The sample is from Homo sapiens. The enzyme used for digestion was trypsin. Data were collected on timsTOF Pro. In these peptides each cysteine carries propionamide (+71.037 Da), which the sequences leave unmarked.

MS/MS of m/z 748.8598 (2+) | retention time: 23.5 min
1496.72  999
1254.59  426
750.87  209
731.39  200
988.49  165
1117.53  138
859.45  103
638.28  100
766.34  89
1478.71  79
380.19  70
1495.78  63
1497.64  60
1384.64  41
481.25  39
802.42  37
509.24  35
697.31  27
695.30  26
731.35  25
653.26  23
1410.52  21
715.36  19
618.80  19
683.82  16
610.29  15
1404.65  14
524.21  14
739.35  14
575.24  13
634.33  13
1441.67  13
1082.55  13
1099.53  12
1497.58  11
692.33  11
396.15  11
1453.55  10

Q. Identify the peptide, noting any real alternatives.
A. LEHEEGAPCTAIR [very strong, 99%]

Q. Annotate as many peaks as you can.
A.
380.19,b(3)
396.15,internal EHE
509.24,b(4)
618.80,y(11)-H2O++
634.33,y(5)
638.28,b(5)
683.82,y(12)-NH3++
692.33,y(12)++
695.30,b(6)
731.39,y(6)
766.34,b(7)
802.42,y(7)
859.45,y(8)
988.49,y(9)
1099.53,y(10)-H2O
1117.53,y(10)
1254.59,y(11)
1496.72,precursor

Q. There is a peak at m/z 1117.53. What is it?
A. What appears at m/z 1117.53 is y(10), namely the last 10 residues (EEGAPCTAIR), charge 1+.

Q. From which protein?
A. Cyclin-dependent kinase 18 (CDK18, Q07002), residues 177 to 189 (other genes whose proteins hold it: 2).